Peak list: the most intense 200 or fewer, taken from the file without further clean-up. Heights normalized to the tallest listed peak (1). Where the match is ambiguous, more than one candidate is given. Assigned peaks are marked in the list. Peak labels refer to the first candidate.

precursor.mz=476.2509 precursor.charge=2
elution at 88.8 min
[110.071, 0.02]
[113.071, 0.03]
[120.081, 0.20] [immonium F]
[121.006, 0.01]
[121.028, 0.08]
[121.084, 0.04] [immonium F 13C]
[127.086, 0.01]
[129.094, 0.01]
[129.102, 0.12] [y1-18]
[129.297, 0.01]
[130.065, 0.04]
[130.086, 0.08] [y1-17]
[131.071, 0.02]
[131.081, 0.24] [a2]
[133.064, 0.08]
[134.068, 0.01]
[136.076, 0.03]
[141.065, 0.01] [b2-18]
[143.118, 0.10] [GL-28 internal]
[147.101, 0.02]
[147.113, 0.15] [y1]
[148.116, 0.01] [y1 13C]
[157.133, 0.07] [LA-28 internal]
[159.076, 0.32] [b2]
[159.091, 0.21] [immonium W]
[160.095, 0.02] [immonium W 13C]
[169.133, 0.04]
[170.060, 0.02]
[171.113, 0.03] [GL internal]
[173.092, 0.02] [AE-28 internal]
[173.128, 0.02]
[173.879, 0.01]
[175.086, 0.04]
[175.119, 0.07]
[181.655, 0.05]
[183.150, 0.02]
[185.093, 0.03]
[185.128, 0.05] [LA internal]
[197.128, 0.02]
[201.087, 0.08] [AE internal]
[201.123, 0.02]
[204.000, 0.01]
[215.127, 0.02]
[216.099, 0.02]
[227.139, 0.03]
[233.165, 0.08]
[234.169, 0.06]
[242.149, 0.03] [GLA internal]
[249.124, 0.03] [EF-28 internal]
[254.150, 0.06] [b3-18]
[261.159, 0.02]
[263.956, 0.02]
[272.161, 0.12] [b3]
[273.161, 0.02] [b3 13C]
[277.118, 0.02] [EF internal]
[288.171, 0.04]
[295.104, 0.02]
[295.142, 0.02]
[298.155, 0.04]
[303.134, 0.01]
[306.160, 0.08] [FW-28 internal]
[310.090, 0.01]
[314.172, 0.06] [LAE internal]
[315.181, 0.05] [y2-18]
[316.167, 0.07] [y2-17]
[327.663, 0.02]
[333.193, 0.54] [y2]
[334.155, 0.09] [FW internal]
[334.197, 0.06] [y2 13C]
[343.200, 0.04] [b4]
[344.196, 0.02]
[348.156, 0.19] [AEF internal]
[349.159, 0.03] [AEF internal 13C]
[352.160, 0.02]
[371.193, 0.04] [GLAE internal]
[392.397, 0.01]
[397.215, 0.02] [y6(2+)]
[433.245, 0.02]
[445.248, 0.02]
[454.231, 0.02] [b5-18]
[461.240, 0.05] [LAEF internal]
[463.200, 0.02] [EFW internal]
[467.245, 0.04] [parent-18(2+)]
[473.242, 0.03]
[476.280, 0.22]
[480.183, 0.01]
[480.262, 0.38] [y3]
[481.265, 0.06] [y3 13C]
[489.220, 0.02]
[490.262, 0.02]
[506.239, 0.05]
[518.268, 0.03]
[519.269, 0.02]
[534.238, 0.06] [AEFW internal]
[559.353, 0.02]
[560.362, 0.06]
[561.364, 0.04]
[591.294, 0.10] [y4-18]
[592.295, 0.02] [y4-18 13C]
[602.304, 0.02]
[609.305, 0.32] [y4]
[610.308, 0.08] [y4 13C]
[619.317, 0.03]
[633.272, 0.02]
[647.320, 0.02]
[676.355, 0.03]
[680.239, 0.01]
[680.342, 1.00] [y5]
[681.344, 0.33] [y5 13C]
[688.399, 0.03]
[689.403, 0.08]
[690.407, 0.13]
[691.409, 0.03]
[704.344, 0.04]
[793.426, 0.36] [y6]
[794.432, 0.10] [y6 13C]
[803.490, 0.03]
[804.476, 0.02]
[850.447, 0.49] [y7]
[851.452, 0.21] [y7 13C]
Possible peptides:
* TGLAEFWK, probability 0.99
Mods: none | Molecular formula: C46H66N10O12 | Error: +1.1 ppm | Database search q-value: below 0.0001 | Protein: Protein NrdI (nrdI, P9WIZ3)

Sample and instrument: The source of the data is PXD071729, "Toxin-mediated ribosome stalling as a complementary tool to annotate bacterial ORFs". The sample is from Mycobacterium tuberculosis H37Rv. Proteolysis: trypsin. The measurements were made on Orbitrap Eclipse.